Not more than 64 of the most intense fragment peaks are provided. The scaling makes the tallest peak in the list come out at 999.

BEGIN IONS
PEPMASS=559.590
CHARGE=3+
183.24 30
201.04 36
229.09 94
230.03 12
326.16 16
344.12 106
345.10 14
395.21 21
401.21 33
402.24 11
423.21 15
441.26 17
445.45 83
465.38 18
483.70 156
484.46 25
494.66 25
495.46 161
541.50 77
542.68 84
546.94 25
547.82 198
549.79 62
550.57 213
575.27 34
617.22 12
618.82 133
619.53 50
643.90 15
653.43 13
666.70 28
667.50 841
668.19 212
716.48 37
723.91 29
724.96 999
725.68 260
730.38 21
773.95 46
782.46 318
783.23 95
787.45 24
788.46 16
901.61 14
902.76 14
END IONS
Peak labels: 201.04 = a2, 229.09 = b2, 344.12 = y2 or b3, 445.45 = y10+++, 483.70 = y11+++, 495.46 = y7++, 575.27 = y8++, 618.82 = y9++, 667.50 = y10++ or b11++, 724.96 = y11++, 730.38 = y5, 782.46 = y12++
Possible peptides:
* LDDPSC(cam)PR(+6)PEC(cam)YR(+6) (0.99)
Modified residues: carbamidomethylation on C6, a heavy SILAC label on R8, carbamidomethylation on C11 and a heavy SILAC label on R13 | Formula: C56[13C]12H105N21O24S2 | Calculated monoisotopic mass: 1675.7485 Da | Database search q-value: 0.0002 | Residues whose order the peaks leave open: P7-R8, P9-R13

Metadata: Taxon: Homo sapiens. SILAC (light/medium/heavy) GFP-Trap IP, SDS-PAGE, ten gel slices, in-gel trypsin digestion, nanoLC on LTQ Orbitrap Elite, CID in ion trap. Experimental condition: strain: Flp-In T-REx 293; material: cells; time: 3 h induction. Enzyme used for proteolysis: trypsin. Run on LTQ Orbitrap Elite. The fragment scans are low resolution (about ±0.5 m/z).